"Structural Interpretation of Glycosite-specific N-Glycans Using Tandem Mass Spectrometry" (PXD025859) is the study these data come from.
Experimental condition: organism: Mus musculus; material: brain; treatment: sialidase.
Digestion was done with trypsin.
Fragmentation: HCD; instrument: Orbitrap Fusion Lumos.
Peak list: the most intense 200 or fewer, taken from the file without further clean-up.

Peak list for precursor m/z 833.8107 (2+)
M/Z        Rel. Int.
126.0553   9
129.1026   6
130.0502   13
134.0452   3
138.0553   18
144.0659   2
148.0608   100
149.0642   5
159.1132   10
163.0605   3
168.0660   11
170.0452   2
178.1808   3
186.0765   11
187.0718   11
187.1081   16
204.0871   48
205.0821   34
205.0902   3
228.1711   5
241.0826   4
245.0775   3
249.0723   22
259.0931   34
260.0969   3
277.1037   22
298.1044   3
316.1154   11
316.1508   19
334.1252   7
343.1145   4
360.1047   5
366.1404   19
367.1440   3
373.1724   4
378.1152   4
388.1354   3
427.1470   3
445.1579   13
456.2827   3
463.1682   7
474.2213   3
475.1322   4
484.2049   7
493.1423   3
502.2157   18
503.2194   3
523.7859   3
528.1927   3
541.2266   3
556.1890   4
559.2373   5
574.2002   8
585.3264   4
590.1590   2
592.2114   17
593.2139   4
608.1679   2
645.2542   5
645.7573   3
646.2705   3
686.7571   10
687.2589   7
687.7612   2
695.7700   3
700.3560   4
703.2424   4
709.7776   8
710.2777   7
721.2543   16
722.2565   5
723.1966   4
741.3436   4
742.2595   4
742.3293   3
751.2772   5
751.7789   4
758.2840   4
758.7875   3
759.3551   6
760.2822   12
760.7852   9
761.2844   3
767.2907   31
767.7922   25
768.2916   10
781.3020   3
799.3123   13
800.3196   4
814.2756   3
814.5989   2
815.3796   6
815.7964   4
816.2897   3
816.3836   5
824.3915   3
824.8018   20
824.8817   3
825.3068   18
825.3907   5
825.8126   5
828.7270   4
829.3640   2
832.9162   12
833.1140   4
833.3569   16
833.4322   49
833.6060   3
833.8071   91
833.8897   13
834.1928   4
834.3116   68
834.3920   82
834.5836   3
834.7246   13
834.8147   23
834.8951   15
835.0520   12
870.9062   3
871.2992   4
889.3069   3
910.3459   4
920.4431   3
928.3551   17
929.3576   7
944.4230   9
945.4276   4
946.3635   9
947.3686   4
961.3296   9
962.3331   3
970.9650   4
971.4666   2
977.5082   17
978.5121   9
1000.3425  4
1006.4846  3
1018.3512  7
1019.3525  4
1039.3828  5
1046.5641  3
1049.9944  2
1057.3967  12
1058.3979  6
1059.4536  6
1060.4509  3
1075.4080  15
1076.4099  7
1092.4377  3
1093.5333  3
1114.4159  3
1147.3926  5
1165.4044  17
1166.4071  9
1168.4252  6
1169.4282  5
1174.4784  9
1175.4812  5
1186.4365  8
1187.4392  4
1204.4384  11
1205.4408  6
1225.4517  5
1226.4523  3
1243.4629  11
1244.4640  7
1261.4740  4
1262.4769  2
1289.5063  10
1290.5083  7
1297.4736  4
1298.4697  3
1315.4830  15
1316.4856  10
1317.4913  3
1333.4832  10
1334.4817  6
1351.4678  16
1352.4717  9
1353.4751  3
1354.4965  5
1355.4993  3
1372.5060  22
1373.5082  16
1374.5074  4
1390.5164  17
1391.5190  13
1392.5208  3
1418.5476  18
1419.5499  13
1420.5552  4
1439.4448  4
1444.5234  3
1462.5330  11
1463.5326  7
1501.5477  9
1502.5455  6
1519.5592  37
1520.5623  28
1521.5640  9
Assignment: VKLDEDDEDDDEDD, high, 99%
Bonds covered: 11 of 13
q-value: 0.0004
Source protein: Nucleophosmin (Npm1, Q61937)
Organism: Mus musculus
Neutral mass: 1665.607 Da
Cleavage: one end was not made by the enzyme
Order taken from the database: V1-K2, L3-D4
Fragment annotation: y1 = 134.0452, y2 = 249.0723, y3 = 378.1152, y4 = 493.1423, y5 = 608.1679, y6 = 723.1966, y12 = 1439.4448, b2 = 228.1711, b4 = 456.2827, b5 = 585.3264, b6 = 700.3560, b7 = 815.3796, b8 = 944.4230, b9 = 1059.4536, b10 = 1174.4784, b11 = 1289.5063, b11++ = 645.2542, b12 = 1418.5476, b12++ = 709.7776, b13++ = 767.2907, y3-H2O = 360.1047, y4-H2O = 475.1322, y5-H2O = 590.1590, b13-H2O++ = 758.2840, prec-H2O++ = 824.8018, prec++ = 833.8071, b11++ isotope = 645.7573, b12++ isotope = 710.2777, b13-H2O++ isotope = 758.7875, b13++ isotope = 767.7922, b13++ 2nd isotope = 768.2916, b7 isotope = 816.3836, prec-H2O++ isotope = 825.3068, prec-H2O++ 2nd isotope = 825.8126, prec++ isotope = 834.3116, b8 isotope = 945.4276, b9 isotope = 1060.4509, b10 isotope = 1175.4812, b11 isotope = 1290.5083, b12 isotope = 1419.5499, b12 2nd isotope = 1420.5552